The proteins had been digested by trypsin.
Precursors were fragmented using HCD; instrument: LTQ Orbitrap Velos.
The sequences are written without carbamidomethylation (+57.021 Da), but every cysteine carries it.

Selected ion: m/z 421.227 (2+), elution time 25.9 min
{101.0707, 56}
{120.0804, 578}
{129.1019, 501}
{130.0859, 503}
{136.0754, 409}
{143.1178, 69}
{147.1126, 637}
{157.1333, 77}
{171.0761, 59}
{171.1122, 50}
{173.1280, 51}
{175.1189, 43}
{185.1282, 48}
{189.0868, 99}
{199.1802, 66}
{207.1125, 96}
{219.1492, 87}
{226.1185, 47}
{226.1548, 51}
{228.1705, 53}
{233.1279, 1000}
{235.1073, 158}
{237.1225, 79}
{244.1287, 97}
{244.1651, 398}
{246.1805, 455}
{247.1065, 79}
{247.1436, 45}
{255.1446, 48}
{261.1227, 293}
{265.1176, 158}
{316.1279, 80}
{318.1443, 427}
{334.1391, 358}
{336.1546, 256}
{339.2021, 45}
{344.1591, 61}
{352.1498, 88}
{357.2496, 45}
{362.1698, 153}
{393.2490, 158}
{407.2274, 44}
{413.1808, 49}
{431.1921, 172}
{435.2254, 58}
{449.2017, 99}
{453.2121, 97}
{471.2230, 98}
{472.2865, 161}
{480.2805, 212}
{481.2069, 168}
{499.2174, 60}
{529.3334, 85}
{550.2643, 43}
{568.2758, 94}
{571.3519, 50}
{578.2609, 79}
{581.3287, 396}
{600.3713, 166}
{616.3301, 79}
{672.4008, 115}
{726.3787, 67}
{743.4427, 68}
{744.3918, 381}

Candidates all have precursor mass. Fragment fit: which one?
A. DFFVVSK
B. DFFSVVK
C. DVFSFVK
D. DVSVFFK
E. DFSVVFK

Which one? C, DVFSFVK. b and y ions with a match: 1 for A, 2 for B, 6 for C, 1 for D and 3 for E.

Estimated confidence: probable, 90%
Fragment matches: imm. F (120.0804); y1-H2O (129.1019); y1-NH3 (130.0859); y1 (147.1126); y2-H2O (228.1705); y2 (246.1805); b3-H2O (344.1591); b3 (362.1698); y3 (393.2490); b4-H2O (431.1921); b4 (449.2017); y4 (480.2805); b5-H2O (578.2609)
Probable second peptide in the scan: VATVSLPR, charge 2, m/z 421.76; its peaks: b2 (171.1122); y1 (175.1189); y4 (472.2865); y5 (571.3519); y6 (672.4008); y7 (743.4427)